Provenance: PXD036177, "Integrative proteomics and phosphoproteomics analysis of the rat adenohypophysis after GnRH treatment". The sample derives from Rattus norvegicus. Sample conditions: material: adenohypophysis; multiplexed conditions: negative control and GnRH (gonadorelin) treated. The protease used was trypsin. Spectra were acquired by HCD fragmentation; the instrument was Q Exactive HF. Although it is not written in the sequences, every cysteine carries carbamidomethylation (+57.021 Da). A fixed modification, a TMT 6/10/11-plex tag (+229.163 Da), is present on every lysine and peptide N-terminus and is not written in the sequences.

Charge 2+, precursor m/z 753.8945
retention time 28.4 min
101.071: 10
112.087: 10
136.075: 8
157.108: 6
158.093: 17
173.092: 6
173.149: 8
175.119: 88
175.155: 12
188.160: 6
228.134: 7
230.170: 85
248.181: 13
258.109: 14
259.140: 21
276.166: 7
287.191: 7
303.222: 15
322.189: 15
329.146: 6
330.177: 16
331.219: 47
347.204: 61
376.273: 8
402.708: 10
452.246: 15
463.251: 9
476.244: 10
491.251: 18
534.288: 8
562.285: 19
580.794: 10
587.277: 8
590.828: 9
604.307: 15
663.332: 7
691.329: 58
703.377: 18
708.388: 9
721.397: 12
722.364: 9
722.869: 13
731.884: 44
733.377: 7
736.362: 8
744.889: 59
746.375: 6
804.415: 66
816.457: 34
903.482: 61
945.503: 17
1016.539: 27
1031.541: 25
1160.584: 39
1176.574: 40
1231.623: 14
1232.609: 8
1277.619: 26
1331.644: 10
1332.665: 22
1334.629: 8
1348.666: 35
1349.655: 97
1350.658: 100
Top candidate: TCAELVQEATR (0.99)
Modified residues: only the fixed ones; Molecular formula: C59[13C]4H108N17[15N]O22S; Calculated mass: 1505.7711 Da; Error: +2.2 ppm; Intensity explained: 66%; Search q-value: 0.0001; Protein: Deaminated glutathione amidase (Nit1, Q7TQ94)
Peaks accounted for: imm. Q = 101.07; imm. R-NH3 = 112.09; y1-H2O = 157.11; y1-NH3 = 158.09; internal-AT = 173.09; y1 = 175.12; internal-VQ = 228.13; tag ion = 230.17; internal-QE = 258.11; y2-NH3 = 259.14; y2 = 276.17; a1 = 303.22; internal-QEA = 329.15; y3-NH3 = 330.18; b1 = 331.22; y3 = 347.20; a2 = 463.25; y4 = 476.24; b2 = 491.25; a3 = 534.29; b3 = 562.29; y5-NH3 = 587.28; y5 = 604.31; a4 = 663.33; b4 = 691.33; y6 = 703.38; prec-H2O++ = 744.89; b5 = 804.42; y7 = 816.46; b6 = 903.48; y8 = 945.50; y9 = 1016.54; b7 = 1031.54; b8 = 1160.58; y10 = 1176.57; b9 = 1231.62; b10 = 1332.67